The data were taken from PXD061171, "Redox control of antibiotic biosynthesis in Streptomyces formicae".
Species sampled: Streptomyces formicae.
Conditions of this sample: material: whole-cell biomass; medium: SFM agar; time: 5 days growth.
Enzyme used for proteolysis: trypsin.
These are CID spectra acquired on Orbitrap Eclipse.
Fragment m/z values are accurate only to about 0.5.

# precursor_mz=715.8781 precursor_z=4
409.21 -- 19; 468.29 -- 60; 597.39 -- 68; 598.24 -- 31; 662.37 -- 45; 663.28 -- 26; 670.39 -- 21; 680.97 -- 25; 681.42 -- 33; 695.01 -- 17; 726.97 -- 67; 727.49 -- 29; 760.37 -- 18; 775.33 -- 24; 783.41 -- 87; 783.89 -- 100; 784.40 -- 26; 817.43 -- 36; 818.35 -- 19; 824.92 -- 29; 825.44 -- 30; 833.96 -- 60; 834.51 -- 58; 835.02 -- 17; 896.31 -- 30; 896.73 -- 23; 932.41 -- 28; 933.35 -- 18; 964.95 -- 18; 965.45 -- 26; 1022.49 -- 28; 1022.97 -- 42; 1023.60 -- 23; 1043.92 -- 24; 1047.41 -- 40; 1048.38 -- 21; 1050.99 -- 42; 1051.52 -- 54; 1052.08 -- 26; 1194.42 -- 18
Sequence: [TMTpro]-AAGGTLPDRPVLITFDDGYEGVHR
P(correct): 0.99
Modified residues: a TMTpro tag on the N-terminus; Molecular formula: C121[13C]7H199N33[15N]2O39; Error: -0.2 ppm; Bonds covered: 13 of 23; From protein: Polysaccharide deacetylase (KY5_1599, A0A291Q565); Location: 58-81; Protein's organism: Streptomyces formicae
Fragment annotation:
  468.29 y4
  597.39 y5
  760.37 y6
  817.43 y7
  409.21 y7++
  932.41 y8
  1047.41 y9
  1194.42 y10
  1043.92 y18++
  662.37 b5
  670.39 b11++
  726.97 b12++
  783.89 b13++
  833.96 b14++
  965.45 b16++
  1022.97 b17++
  1051.52 b18++
  896.31 b23+++
  824.92 b14-H2O++
  598.24 y5 isotope
  818.35 y7 isotope
  933.35 y8 isotope
  1048.38 y9 isotope